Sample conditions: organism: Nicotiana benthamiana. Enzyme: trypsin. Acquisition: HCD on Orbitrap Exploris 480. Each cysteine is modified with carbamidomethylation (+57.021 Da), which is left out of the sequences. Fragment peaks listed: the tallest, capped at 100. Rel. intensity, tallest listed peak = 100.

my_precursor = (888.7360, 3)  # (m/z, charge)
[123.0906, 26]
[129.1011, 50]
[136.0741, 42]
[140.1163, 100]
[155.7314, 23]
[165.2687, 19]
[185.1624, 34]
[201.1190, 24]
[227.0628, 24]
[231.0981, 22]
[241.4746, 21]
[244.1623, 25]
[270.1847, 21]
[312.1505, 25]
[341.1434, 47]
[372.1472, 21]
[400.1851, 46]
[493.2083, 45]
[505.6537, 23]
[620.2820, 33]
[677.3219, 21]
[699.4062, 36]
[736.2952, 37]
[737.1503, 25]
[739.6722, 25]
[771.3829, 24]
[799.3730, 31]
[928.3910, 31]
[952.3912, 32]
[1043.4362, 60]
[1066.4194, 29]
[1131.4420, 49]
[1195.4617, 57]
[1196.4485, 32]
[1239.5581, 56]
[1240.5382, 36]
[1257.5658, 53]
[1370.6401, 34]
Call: HYGVDNIEDLTLVEDTNNEGM[Oxidation]NR
Match confidence: 0.90
Monoisotopic mass: 2663.1769 Da | Explained intensity: 43% | Precursor neutral mass: 2663.186 Da | Order not shown by the fragments: H1-I7, E8-D9, L10-T11, D15-N17, N18-E19, G20-R23
Peak labels: 493.2083 y4, 736.2952 y6 +NE, 1066.4194 y9 +DTN, 1195.4617 y10 +E, 799.3730 b7, 400.1851 b7^2, 1043.4362 b9 +ED, 1257.5658 b11 +LT, 1370.6401 b12 +L, 1239.5581 b11-H2O, 1240.5382 b11-NH3, 620.2820 b11-H2O^2, 677.3219 b12-NH3^2, 136.0741 imm. Y